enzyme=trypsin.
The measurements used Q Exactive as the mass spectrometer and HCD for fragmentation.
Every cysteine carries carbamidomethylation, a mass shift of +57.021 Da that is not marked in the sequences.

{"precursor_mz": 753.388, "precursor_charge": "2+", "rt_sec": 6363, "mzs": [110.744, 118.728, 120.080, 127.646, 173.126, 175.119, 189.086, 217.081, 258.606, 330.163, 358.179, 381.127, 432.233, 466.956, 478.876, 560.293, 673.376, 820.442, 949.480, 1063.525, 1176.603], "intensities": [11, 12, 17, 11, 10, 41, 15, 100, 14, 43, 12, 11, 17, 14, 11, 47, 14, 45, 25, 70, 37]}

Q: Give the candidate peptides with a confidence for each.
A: SEIINEFIQAWR
Match confidence: 99%

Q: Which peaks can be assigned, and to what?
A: 120.080 -> F immonium; 175.119 -> y1; 189.086 -> a2; 217.081 -> b2; 330.163 -> b3; 432.233 -> y3; 560.293 -> y4; 673.376 -> y5; 820.442 -> y6; 949.480 -> y7; 1063.525 -> y8; 1176.603 -> y9

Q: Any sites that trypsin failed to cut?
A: No site was missed.

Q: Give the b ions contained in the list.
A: b2 and b3.

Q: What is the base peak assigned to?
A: m/z 217.081 represents b2, namely the first 2 residues (SE), charge 1+.